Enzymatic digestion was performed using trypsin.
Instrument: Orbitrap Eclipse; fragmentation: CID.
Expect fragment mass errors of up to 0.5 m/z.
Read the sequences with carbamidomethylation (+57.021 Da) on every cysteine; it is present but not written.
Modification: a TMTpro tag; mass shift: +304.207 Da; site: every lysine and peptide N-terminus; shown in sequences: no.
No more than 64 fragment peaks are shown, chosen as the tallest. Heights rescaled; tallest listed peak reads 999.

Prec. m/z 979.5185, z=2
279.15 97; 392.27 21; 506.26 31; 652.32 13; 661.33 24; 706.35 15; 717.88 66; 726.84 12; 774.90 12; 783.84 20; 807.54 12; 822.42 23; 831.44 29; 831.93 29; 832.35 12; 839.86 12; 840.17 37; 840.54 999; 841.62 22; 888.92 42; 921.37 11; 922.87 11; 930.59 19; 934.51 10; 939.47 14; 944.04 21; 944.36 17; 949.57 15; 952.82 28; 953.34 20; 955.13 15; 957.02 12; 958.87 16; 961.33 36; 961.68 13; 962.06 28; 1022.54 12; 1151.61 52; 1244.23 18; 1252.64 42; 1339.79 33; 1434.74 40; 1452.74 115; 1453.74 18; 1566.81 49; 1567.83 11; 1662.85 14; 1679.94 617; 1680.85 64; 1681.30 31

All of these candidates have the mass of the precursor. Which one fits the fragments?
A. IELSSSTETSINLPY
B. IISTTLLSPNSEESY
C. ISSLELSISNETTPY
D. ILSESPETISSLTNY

IELSSSTETSINLPY, listed as A.

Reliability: 99%
Fragment assignments: 279.15 y2; 392.27 y3; 506.26 y4; 706.35 y6; 1022.54 b7; 1151.61 b8; 1252.64 b9; 1339.79 b10; 1452.74 b11; 1566.81 b12; 1679.94 b13; 1434.74 b11-H2O; 1662.85 b13-NH3; 1453.74 b11 13C; 1567.83 b12 13C; 1680.85 b13 13C